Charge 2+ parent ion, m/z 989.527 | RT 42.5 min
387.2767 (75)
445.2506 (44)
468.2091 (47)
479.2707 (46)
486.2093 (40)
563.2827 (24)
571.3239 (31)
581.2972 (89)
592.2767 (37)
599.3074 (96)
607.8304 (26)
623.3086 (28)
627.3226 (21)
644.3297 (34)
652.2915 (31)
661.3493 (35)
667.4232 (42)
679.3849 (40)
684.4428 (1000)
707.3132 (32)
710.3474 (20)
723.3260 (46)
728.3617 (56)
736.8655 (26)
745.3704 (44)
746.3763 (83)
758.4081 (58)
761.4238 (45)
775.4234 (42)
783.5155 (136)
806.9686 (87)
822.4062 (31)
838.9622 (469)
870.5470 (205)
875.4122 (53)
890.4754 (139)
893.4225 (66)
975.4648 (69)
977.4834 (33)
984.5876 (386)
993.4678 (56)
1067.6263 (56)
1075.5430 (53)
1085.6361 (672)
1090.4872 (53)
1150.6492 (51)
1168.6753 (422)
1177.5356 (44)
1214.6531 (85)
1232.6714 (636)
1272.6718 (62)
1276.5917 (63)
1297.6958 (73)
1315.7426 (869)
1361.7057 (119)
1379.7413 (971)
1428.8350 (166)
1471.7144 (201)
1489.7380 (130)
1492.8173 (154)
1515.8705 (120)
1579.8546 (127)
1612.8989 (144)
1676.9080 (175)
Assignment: SVDPSLFM[Oxidation]TNSVPSLLVR
Confidence: 99%
Not ruled out: none found
Calculated monoisotopic mass: 1977.0241 Da; Matched intensity: 78%; Backbone bonds with an ion: 11 of 17; Residues the ladder does not order: S1-D3, P13-L15, L16-R18
What each peak is:
y6	684.4428
y12	1379.7413
y12-CH4SO	1315.7426
y10	1085.6361
y11	1232.6714
y15^2+	838.9622
y11-CH4SO	1168.6753
y9	984.5876
y8	870.5470
y15	1676.9080
y13-CH4SO	1428.8350
y13	1492.8173
y7	783.5155
y14	1579.8546
b6	599.3074
b6-H2O	581.2972
y11-H2O	1214.6531
b7	746.3763
y3	387.2767
b8	893.4225
b12-H2O	1276.5917
y10-H2O	1067.6263
b7-H2O	728.3617
b10-H2O	1090.4872
b8-H2O	875.4122
b5-H2O	468.2091
b11-H2O	1177.5356
y6-NH3	667.4232
y11-H2O^2+	607.8304

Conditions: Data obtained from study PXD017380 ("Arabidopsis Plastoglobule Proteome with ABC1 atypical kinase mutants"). The material is from Arabidopsis thaliana. Experimental condition: strain: Col-0; time: 2.5 weeks growth; medium: soil, 16 hour photoperiod. The proteins were cleaved with trypsin. Instrument for these spectra: Q Exactive.